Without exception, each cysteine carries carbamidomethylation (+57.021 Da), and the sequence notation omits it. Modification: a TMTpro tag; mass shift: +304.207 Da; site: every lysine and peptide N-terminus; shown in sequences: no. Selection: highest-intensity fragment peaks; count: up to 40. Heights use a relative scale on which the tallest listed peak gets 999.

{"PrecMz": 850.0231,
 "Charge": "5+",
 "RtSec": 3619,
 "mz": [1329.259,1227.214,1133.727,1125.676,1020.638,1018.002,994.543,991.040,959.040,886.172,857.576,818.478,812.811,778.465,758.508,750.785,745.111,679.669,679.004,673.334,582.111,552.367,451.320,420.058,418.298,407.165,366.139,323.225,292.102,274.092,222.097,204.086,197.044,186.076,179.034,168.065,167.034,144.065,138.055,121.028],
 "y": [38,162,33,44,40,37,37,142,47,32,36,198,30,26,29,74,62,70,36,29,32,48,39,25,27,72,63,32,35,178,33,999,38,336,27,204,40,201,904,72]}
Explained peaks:
- y1 +K, 451.320
- y2 +T, 552.367
- b1 +L, 418.298
- b4 +LQV, 758.508
- b5 +V, 857.576
- b6 +Y, 1020.638
- b7 +L, 1133.727
- HexNAc fragment oxonium, 138.055
- HexNAc fragment oxonium, 144.065
- HexNAc-2H2O oxonium, 168.065
- HexNAc-H2O oxonium, 186.076
- HexNAc oxonium, 204.086
- NeuAc-H2O oxonium, 274.092
- NeuAc oxonium, 292.102
- HexHexNAc oxonium, 366.139
- Y0^3, 750.785
- Y1^3, 818.478
- Y2^3, 886.172
- Y0^2, 1125.676
- Y1^2, 1227.214
Putative IDs:
1) LLQVVYLHSNN(+1995.73)ITK	fairly confident, 90%
Formula: C168[13C]14H299N29[15N]4O80
Error: +2.3 ppm
Order taken from the database: L2-V4, H8-I12

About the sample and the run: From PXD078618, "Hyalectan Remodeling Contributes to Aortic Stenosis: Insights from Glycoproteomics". The biological source of the sample is Homo sapiens. Recorded for this sample: material: aortic valve leaflet; extract: guanidine HCl extract, glycopeptide enriched (HILIC-Z); multiplexed groups: control valve, noncalcified and calcified regions of diseased valve, pooled reference. Protein cleavage by trypsin. Setup: Orbitrap Ascend, HCD.